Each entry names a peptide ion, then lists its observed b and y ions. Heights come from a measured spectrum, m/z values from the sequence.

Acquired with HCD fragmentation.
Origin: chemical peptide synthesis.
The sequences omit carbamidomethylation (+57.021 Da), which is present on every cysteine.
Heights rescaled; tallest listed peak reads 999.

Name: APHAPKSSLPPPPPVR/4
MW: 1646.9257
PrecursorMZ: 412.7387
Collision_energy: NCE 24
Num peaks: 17
175.12 30 y1
234.65 20 y4^2
283.18 30 y5^2
329.52 90 b10^3
331.70 20 y6^2
361.87 30 b11^3
371.24 190 y3
377.19 20 b4
380.23 20 y7^2
445.25 999 b9^2
468.29 490 y4
480.29 10 y9^2
493.77 250 b10^2
542.30 110 b11^2
565.35 290 y5
590.83 20 b12^2
662.40 50 y6

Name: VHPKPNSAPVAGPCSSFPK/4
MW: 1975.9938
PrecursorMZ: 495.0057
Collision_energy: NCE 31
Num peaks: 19
147.11 110 y1
237.13 999 b2
244.17 519 y2
363.17 10 y6^2
391.23 100 y3
411.69 839 y7^2
416.23 490 b8^2
440.21 190 y8^2
464.75 350 b9^2
478.27 90 y4
514.29 410 b10^2
549.81 60 b11^2
565.30 410 y5
578.32 170 b12^2
725.33 509 y6
822.38 310 y7
831.45 110 b8
879.40 200 y8
950.44 80 y9

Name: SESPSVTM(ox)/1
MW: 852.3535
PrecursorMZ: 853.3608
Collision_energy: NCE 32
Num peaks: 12
166.05 210 y1
217.08 110 b2
267.10 769 y2
304.11 190 b3
366.17 170 y3
401.17 40 b4
453.20 30 y4
488.20 80 b5
550.25 999 y5
587.27 140 b6
637.29 220 y6
688.31 60 b7

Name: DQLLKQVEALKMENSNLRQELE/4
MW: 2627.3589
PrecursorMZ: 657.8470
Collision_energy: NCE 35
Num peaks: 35
148.06 999 y1
244.09 609 b2
261.14 150 y2
357.18 350 b3
363.71 20 b6^2
413.25 20 b7^2
470.26 80 b4
477.77 20 b8^2
513.28 20 b9^2
598.36 30 b5
616.30 20 y10^2
674.35 90 y5
699.39 40 b12^2
704.38 40 b18^3
720.38 20 y18^3
726.41 80 b6
745.87 20 y12^2
747.07 30 b19^3
763.92 40 b13^2
787.43 40 y6
790.08 360 b20^3
795.77 10 y20^3
820.94 20 b14^2
825.48 30 b7
827.78 40 b21^3
837.93 10 y14^2
838.45 10 y21^3
864.45 20 b15^2
901.47 20 y7
902.45 20 y15^2
921.47 10 b16^2
954.53 20 b8
1025.56 30 b9
1138.65 40 b10
1184.62 10 b20^2

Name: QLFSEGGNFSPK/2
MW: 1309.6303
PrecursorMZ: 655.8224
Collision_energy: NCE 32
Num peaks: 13
147.11 100 y1
242.15 330 b2
244.17 589 y2
331.20 280 y3
389.22 190 b3
478.27 80 y4
535.25 10 y10^2
649.33 120 y6
706.35 839 y7
835.39 370 y8
922.43 829 y9
1069.49 999 y10
1182.58 90 y11

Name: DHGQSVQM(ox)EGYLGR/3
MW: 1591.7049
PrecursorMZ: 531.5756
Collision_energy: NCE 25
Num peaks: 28
175.12 20 y1
232.14 270 y2
253.09 110 b2
254.65 20 y4^2
263.11 20 b5^2
310.11 20 b3
312.64 130 b6^2
345.22 280 y3
347.68 10 y6^2
376.67 210 b7^2
421.20 250 y7^2
438.17 150 b4
450.19 400 b8^2
485.23 320 y8^2
508.29 270 y4
514.71 90 b9^2
525.21 360 b5
543.22 60 b10^2
565.31 999 y5
578.28 40 y10^2
624.27 599 b6
624.75 20 b11^2
694.35 689 y6
752.33 480 b7
841.39 539 y7
899.37 80 b8
969.45 150 y8
1085.43 50 b10

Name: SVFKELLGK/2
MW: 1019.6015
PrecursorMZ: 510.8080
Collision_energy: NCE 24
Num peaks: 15
147.11 220 y1
187.11 450 b2
204.13 230 y2
317.22 90 y3
334.18 80 b3
417.76 999 y7^2
430.30 80 y4
467.29 110 y8^2
559.34 230 y5
591.31 90 b5
687.44 290 y6
704.40 100 b6
817.48 210 b7
834.51 979 y7
874.50 60 b8

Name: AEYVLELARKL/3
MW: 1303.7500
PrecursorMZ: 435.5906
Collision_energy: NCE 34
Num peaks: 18
132.10 40 y1
201.09 460 b2
244.17 10 y4^2
260.20 70 y2
300.71 60 y5^2
364.15 70 b3
365.23 90 y6^2
416.30 80 y3
421.78 280 y7^2
463.22 20 b4
471.31 110 y8^2
487.34 400 y4
552.84 40 y9^2
600.42 699 y5
617.36 20 y10^2
729.46 829 y6
842.55 999 y7
941.61 140 y8

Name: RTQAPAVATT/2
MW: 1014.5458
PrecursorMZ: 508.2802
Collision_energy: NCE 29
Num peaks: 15
120.07 220 y1
221.11 589 y2
277.66 110 b5^2
292.15 50 y3
313.17 180 b6^2
362.71 390 b7^2
386.21 30 b3
398.23 270 b8^2
448.75 210 b9^2
457.25 180 b4
559.31 20 y6
625.34 639 b6
724.41 929 b7
795.45 999 b8
896.49 100 b9